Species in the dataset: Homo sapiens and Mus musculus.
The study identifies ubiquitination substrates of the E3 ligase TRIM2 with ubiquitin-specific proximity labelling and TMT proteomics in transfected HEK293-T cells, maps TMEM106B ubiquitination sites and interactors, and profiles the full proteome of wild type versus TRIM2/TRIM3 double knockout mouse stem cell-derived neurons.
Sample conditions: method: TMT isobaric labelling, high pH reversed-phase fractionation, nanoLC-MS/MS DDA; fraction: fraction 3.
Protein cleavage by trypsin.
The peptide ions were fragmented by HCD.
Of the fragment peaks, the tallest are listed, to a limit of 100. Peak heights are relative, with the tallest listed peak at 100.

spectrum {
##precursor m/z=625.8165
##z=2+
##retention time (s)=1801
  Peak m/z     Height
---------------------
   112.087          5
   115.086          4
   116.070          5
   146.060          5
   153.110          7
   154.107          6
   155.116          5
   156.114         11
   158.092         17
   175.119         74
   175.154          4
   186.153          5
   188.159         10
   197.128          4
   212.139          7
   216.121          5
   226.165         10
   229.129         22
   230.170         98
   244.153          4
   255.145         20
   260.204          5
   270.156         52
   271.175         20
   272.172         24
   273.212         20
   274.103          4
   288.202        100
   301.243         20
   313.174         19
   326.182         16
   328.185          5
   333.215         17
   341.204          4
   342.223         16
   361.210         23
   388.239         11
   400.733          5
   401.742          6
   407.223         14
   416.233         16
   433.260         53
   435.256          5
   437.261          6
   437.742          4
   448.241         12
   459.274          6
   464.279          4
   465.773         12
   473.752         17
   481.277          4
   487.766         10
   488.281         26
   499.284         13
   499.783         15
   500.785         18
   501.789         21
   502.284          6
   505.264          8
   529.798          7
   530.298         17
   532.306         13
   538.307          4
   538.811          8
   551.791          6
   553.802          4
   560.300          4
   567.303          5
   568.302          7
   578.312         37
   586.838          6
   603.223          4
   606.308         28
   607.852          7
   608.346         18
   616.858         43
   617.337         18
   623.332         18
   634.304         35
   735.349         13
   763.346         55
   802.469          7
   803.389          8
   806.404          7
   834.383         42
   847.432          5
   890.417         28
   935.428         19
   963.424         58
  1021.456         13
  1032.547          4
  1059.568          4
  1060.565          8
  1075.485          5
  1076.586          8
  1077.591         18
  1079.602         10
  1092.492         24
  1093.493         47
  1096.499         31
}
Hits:
#1 [TMT6plex]-MSGEEAEIR (99%)
Mods: a TMT 6/10/11-plex tag on the N-terminus
Intensity explained: 41%
Bond coverage: 8 of 8
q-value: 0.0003
Protein: ATP-dependent RNA helicase A (Dhx9, O70133)
Observed mass: 1249.618 Da
Order not fixed by the main ion series: none
Peak annotations: y_1 = 175.119 | y_2 = 288.202 | y_4 = 488.281 | y_7 = 803.389 | y_8 = 890.417 | b_1 = 361.210 | b_2 = 448.241 | b_3 = 505.264 | b_4 = 634.304 | b_5 = 763.346 | b_6 = 834.383 | b_7 = 963.424 | y_1-NH3 = 158.092 | y_2-NH3 = 271.175 | a_1 = 333.215 | a_4 = 606.308 | a_5 = 735.349 | a_7 = 935.428 | internal SGE = 274.103 | imm(R-NH3) = 112.087 | intact tag = 230.170